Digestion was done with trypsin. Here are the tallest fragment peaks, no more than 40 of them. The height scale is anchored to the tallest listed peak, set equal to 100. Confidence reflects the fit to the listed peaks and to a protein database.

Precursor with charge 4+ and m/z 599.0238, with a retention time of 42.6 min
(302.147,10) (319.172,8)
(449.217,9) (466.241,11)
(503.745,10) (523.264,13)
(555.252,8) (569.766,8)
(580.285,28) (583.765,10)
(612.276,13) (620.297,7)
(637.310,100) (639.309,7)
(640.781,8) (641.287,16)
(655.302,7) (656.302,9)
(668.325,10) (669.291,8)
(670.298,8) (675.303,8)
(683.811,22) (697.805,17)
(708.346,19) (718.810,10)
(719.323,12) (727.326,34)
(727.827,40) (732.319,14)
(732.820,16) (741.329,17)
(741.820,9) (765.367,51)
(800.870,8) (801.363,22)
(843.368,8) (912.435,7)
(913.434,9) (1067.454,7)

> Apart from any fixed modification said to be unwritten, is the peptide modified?
No, nothing to report.

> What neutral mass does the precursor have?
2392.066 Da, i.e. (m/z − 1.00728) × 4.

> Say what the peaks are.
y3 at 319.172 | y4 at 466.241 | y5 at 523.264 | y6 at 580.285 | y7 at 637.310 | y8 at 708.346 | y9 at 765.367 | y10 at 912.435 | y22^3 at 641.287 | b11^2 at 503.745 | b12^2 at 555.252 | b13^2 at 583.765 | b14^2 at 612.276 | b15^2 at 640.781 | b16^2 at 669.291 | b17^2 at 697.805 | b18^2 at 741.329 | b20^2 at 843.368 | y3-NH3 at 302.147 | y4-NH3 at 449.217 | b8-NH3 at 668.325 | b18-H2O^2 at 732.319 | b18-H2O^2 iso1 at 732.820

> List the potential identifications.
RSGGGGGRFSSCGGGGGSFGAGGGFGSR, 0.99

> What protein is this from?
Keratin, type II cytoskeletal 1 (KRT1, P04264), residues 38 to 65.

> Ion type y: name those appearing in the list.
y3, y4, y5, y6, y7, y8, y9, y10 and y22.